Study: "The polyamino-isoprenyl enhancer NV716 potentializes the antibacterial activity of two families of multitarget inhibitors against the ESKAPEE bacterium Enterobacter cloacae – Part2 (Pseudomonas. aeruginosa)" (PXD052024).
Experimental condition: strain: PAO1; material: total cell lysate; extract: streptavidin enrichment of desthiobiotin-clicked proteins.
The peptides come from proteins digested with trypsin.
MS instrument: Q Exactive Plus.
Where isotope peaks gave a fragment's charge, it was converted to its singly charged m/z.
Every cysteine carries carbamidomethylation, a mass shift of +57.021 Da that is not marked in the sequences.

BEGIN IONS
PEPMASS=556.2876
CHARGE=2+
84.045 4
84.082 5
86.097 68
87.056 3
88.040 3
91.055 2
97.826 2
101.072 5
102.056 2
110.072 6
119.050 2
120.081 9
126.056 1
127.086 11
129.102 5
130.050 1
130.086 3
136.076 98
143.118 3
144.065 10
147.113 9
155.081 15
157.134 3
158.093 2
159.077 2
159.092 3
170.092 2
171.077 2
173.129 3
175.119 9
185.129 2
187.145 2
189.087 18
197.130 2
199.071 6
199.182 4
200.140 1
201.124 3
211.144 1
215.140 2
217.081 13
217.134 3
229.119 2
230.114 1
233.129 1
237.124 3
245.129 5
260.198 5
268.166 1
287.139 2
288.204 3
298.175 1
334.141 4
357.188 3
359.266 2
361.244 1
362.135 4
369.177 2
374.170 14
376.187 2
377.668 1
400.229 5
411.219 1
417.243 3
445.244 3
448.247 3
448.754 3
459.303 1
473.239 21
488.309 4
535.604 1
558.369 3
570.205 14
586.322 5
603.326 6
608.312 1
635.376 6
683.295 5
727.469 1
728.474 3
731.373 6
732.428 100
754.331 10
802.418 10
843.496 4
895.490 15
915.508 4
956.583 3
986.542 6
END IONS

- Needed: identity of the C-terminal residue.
  Lysine (K).

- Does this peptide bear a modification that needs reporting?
  No modifications to list.

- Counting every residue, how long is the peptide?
  9 residues long.

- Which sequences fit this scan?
  DTYPFEVLK, confident

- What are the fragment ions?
  y1 +K: 147.113
y2 +L: 260.198
y3 +V: 359.266
y4 +E: 488.309
y5 +F: 635.376
y6 +P: 732.428
y7 +Y: 895.490
y7^2: 448.247
b2 +DT: 217.081
y1-H2O: 129.102
y1-NH3: 130.086
b2-H2O: 199.071
b3-H2O: 362.135
a1: 88.040
a2: 189.087
int EV-CO: 201.124
int PF-CO: 217.134
int EV: 229.119
int PF: 245.129
int PFE: 374.170
int FEV: 376.187
int PFEV: 473.239
int PFEVL: 586.322
immonium E-H2O: 84.045
immonium K-NH3: 84.082
immonium L/I: 86.097
immonium E: 102.056
immonium F: 120.081
immonium Y: 136.076

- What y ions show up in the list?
  y1, y2, y3, y4, y5, y6 and y7.